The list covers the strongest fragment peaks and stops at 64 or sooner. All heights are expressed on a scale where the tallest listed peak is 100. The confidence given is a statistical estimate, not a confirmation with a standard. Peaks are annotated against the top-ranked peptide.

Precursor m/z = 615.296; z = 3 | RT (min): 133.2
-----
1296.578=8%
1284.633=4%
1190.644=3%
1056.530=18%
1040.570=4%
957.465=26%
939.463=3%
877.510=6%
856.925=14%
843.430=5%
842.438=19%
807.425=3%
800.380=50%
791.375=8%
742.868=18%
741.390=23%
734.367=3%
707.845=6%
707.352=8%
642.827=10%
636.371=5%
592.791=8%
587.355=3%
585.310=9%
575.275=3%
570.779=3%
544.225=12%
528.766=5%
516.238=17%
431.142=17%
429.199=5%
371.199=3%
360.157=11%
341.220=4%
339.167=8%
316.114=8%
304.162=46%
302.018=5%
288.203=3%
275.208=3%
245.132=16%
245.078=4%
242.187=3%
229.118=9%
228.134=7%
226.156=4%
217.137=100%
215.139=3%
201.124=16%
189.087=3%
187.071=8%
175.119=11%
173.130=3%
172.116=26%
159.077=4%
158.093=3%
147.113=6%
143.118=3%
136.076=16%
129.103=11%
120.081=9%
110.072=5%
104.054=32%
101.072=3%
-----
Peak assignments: [(175.119, "y1"), (304.162, "y2"), (516.238, "y4"), (741.390, "y6"), (371.199, "y6(2+)"), (842.438, "y7"), (957.465, "y8"), (1056.530, "y9"), (528.766, "y9(2+)"), (585.310, "y10(2+)"), (1284.633, "y11"), (642.827, "y11(2+)"), (707.352, "y12(2+)"), (742.868, "y13(2+)"), (800.380, "y14(2+)"), (856.925, "y15(2+)"), (245.132, "b2"), (360.157, "b3"), (158.093, "y1-NH3"), (939.463, "y8-H2O"), (791.375, "y14-H2O(2+)"), (217.137, "a2"), (159.077, "int DA-CO"), (187.071, "int DA"), (201.124, "int LD-CO"), (226.156, "int PK"), (229.118, "int LD"), (245.078, "int ED"), (316.114, "int DAE"), (429.199, "int LDAE"), (431.142, "int DAED"), (104.054, "imm. M")]
Sequence: MLDAEDIVN[Deamidated]TPKPDER
Match confidence: confident
Theoretical neutral mass: 1842.8669 Da; Protein match: Alpha-actinin-2 (ACTN2, P35609); Neutral mass: 1842.866 Da; Order not fixed by the main ion series: P11-K12, P13-D14

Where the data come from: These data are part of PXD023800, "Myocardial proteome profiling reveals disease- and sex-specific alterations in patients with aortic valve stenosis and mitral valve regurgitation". Sample organism: Homo sapiens. Recorded for this sample: run type: pooled QC; method: Q Exactive HF-X, label-free data-dependent acquisition, unfractionated. The enzyme used for digestion was trypsin. Spectra were acquired by HCD fragmentation.